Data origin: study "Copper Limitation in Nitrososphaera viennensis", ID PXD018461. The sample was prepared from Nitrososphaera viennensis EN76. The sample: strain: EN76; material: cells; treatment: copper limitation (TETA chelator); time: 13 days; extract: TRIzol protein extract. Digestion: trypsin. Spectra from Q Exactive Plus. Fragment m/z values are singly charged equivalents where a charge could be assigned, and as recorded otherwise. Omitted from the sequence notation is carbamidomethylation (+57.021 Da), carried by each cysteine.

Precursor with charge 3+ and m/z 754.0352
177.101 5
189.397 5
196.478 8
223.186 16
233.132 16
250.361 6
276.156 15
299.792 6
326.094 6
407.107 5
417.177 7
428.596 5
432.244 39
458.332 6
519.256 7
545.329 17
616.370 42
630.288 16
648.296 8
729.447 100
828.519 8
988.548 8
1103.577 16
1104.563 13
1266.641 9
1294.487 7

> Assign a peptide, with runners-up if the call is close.
EAYANVAAGFYDCVLALGVEK
Confidence: 0.99

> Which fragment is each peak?
276.156,y2
432.244,y4
545.329,y5
616.370,y6
729.447,y7
828.519,y8
988.548,y9
1103.577,y10
1266.641,y11
648.296,b6
417.177,b4-H2O
630.288,b6-H2O

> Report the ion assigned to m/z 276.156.
m/z 276.156 is labelled y2, which refers to the last 2 residues (EK), charge 1+.

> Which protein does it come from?
Acetoacetyl-CoA thiolase (NVIE_020330, A0A060HM92), residues 93 to 113.

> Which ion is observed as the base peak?
Assignment for m/z 729.447: y7, i.e. the last 7 residues (LALGVEK), charge 1+.

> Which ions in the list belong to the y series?
y2, y4, y5, y6, y7, y8, y9, y10 and y11.